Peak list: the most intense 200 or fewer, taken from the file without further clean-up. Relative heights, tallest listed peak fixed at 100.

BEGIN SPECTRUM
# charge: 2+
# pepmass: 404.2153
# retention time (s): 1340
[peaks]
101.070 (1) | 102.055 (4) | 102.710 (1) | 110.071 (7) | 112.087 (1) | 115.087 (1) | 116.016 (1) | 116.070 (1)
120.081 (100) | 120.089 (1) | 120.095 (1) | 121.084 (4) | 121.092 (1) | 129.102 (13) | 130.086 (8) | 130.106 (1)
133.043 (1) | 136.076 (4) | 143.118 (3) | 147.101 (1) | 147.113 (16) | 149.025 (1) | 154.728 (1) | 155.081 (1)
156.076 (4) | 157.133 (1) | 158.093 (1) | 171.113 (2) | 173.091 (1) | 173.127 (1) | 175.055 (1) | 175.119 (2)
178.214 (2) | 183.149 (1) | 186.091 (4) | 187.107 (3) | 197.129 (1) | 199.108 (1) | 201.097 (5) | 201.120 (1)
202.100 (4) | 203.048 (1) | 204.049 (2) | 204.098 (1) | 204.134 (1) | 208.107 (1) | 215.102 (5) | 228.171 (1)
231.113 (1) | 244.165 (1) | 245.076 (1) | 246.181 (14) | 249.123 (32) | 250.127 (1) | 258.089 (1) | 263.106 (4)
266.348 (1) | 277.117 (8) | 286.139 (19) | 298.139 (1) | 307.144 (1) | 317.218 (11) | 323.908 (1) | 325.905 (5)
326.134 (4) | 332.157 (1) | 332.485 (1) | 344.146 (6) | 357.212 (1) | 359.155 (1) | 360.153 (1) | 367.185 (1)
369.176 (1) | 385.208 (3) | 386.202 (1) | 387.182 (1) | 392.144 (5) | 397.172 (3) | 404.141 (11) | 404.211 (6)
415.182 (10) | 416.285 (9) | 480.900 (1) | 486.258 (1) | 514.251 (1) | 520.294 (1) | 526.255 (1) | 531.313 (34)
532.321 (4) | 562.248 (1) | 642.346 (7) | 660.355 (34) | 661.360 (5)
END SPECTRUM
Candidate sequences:
1. FEDVAVK (99%)
Modified residues: none
Molecular formula: C37H58N8O12
Calculated mass: 806.4174 Da
Precursor mass error: -1.7 ppm
Share of listed intensity explained: 79%
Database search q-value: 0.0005
Observed mass: 806.416 Da
Termini: one end was not made by the enzyme
Residues whose order the peaks leave open: none
Interpreted peaks: 102.055 -> imm. E | 120.081 -> imm. F | 121.084 -> imm. F M+1 | 129.102 -> y1-H2O | 130.086 -> y1-NH3 | 130.106 -> y1-H2O M+1 | 143.118 -> internal VA-CO | 147.113 -> y1 | 171.113 -> internal VA | 187.107 -> internal DV-CO | 215.102 -> internal DV | 228.171 -> y2-H2O | 245.076 -> internal ED | 246.181 -> y2 | 249.123 -> a2 | 250.127 -> a2 M+1 | 277.117 -> b2 | 286.139 -> internal DVA | 317.218 -> y3 | 326.134 -> internal EDV-H2O | 344.146 -> internal EDV | 385.208 -> internal DVAV | 392.144 -> b3 | 404.211 -> parent²⁺ | 415.182 -> internal EDVA | 416.285 -> y4 | 531.313 -> y5 | 532.321 -> y5 M+1 | 562.248 -> b5 | 642.346 -> y6-H2O | 660.355 -> y6 | 661.360 -> y6 M+1

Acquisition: Data were collected with HCD fragmentation on Orbitrap Fusion ETD. Material: synthetic peptides.